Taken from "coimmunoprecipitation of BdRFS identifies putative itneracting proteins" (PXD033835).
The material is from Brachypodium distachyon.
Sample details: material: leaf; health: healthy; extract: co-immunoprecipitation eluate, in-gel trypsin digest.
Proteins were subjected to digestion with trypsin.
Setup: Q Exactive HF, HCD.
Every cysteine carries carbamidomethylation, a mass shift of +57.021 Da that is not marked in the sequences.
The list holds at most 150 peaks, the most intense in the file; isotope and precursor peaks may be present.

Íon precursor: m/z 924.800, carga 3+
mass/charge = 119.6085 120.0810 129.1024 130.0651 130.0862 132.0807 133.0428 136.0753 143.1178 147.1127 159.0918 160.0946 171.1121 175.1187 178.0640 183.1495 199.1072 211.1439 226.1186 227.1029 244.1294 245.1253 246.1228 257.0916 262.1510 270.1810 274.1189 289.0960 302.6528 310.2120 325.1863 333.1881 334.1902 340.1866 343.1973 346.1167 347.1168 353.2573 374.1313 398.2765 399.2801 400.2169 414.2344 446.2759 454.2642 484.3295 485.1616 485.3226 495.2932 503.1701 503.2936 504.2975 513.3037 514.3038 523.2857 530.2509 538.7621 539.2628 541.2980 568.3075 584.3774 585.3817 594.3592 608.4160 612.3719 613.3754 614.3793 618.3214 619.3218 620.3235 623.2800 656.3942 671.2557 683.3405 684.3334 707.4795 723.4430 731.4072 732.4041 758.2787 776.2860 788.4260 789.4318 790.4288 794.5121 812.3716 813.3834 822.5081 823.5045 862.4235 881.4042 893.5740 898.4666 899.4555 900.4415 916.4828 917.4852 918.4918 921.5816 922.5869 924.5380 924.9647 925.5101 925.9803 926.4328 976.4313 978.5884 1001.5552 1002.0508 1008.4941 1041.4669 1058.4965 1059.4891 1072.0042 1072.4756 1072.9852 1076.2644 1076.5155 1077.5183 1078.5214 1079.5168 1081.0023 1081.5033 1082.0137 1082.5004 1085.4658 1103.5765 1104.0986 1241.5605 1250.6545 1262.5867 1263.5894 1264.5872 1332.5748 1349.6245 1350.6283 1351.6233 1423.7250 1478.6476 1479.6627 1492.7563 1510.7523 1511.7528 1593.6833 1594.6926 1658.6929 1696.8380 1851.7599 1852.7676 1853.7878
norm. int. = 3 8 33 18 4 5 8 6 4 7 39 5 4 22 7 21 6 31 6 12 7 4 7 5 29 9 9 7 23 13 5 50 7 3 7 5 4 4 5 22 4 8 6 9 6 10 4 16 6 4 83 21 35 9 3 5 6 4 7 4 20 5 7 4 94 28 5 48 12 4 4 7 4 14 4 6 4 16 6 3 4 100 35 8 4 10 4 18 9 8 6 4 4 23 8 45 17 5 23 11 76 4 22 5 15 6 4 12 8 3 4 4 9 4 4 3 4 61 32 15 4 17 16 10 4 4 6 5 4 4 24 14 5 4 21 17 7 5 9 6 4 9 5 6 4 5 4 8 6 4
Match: VDKGLVPLVGSNDESWCQGLDGLASR [0.99]
Modifications: only the fixed ones; Chemical formula: C118H190N34O41S; Backbone bonds with an ion: 20 of 25; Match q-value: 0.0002; Source protein: Fructose-bisphosphate aldolase (LOC100836194, I1IN47); Position in protein: 137-162; Residues the ladder does not order: V1-K3, P7-L8, S11-N12, D13-E14
Fragment assignments: 788.43 = y8, 612.37 = b6, 503.29 = y5, 1076.52 = y10, 333.19 = y3, 618.32 = y6, 916.48 = y9, 159.09 = imm W, 513.30 = b5, 789.43 = y8 M+1, 1077.52 = y10 M+1, 211.14 = internal-PL, 262.15 = y2, 613.38 = b6 M+1, 1262.59 = y11, 899.46 = y9-17, 921.58 = b9, 398.28 = internal-KGLV, 175.12 = y1, 1349.62 = y12, 183.15 = internal-PL-28, 504.30 = y5 M+1, 584.38 = a6, 822.51 = b8, 1350.63 = y12 M+1, 917.49 = y9 M+1, 1081.00 = y20^2, 1081.50 = y20^2 M+1, 731.41 = y7, 1078.52 = y10 M+2, 1263.59 = y11 M+1, 310.21 = internal-LVP, 619.32 = y6 M+1, 922.59 = b9 M+1, 1082.01 = y20^2 M+2, 274.12 = internal-SW, 446.28 = y4, 1059.49 = y10-17, 270.18 = internal-GLV, 823.50 = b8 M+1, 514.30 = b5 M+1, 400.22 = b4, 133.04 = imm C(cam), 790.43 = y8 M+2, 594.36 = b6-18, 334.19 = y3 M+1, 246.12 = internal-SW-28, 289.10 = internal-CQ, 343.20 = b3, 244.13 = internal-DK, 1351.62 = y12 M+2, 538.76 = y10^2, 495.29 = b5-18, 454.26 = internal-PLVGS, 732.40 = y7 M+1, 1593.68 = y14, 414.23 = internal-DKGL, 1264.59 = y11 M+2, 325.19 = b3-18, 585.38 = a6 M+1, 160.09 = imm W M+1, 614.38 = b6 M+2, 346.12 = internal-CQG, 374.13 = internal-GSND, 918.49 = y9 M+2, 530.25 = y10-17^2, 1492.76 = b15-18, 1072.00 = y20-18^2, 1058.50 = y10-18, 539.26 = y10^2 M+1, 245.13 = y2-17, 1594.69 = y14 M+1, 143.12 = internal-GL-28, 568.31 = internal-PLVGSN, 1079.52 = y10 M+3, 399.28 = internal-KGLV M+1, 898.47 = y9-18, 620.32 = y6 M+2, 347.12 = internal-WC, 794.51 = a8, 623.28 = y11-17^2, 1696.84 = b16, 171.11 = internal-GL, 978.59 = b10